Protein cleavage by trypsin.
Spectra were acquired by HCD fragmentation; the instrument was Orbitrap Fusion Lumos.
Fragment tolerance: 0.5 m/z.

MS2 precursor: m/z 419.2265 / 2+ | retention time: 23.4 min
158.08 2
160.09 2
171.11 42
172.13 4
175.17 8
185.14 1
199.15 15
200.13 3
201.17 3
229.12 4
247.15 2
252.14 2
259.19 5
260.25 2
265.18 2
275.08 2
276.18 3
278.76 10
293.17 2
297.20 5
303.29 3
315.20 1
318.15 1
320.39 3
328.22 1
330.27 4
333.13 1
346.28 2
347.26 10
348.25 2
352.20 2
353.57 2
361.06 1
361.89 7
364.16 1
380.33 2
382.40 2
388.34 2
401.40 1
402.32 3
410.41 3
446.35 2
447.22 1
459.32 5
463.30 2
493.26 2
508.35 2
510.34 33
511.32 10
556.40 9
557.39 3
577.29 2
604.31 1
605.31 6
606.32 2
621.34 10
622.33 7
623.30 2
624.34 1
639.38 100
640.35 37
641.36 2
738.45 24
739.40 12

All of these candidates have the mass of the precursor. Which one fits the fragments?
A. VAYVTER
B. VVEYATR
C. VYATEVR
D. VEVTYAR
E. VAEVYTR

Answer: B

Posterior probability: 99%
Ions assigned:
ion	m/z
a2	171.11
y1	175.17
b2	199.15
y2-17	259.19
y2	276.18
y5^2+	320.39
y3-17	330.27
y3	347.26
p-18^2+	410.41
y4	510.34
y4 isotope	511.32
y5-18	621.34
y5	639.38
y5 isotope	640.35
y6	738.45
y6 isotope	739.40